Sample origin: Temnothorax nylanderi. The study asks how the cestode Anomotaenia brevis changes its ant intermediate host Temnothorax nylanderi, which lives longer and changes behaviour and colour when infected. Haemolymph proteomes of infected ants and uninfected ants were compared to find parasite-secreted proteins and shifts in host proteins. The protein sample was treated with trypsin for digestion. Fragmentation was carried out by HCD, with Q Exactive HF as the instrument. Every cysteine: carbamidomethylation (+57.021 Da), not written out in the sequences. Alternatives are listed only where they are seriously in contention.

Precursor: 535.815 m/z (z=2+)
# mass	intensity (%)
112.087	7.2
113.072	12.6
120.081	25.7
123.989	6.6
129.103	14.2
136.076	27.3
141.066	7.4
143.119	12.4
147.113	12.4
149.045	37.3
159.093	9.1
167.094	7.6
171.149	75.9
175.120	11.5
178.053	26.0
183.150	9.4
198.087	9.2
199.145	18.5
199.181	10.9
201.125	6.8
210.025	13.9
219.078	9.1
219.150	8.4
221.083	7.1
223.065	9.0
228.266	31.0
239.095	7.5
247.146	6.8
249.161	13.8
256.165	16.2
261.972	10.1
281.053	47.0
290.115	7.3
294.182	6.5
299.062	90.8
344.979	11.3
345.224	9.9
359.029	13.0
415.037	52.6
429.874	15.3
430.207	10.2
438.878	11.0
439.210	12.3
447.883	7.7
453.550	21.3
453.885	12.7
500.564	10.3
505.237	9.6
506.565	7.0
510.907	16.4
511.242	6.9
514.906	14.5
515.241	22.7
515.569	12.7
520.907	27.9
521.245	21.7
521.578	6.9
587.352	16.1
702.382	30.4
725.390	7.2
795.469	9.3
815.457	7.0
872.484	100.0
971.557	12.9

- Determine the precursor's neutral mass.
  1069.615 Da, found by subtracting 1.00728 from the m/z and multiplying the difference by 2.

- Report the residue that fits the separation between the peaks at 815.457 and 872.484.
  Observed difference: 57.027. Matching residue: glycine (G). Residue mass: 57.021.

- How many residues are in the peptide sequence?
  10 residues.

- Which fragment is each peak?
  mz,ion
112.087,R-NH3 immonium
171.149,a2
175.120,y1
199.145,b2
256.165,b3
294.182,y5^2+
345.224,y3
587.352,y5
702.382,y6
815.457,y7
872.484,y8
971.557,y9

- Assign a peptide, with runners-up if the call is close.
  VVGIDLEGIR
Match probability: 0.99
Lower-ranked matches: none found

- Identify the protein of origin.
  Glycine-rich cell wall structural protein 1.0 (LOC112459557, A0A6J1QAZ7, Temnothorax curvispinosus), residues 139 to 148 (not unique: other genes encoding it, 1).

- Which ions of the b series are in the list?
  b2 and b3.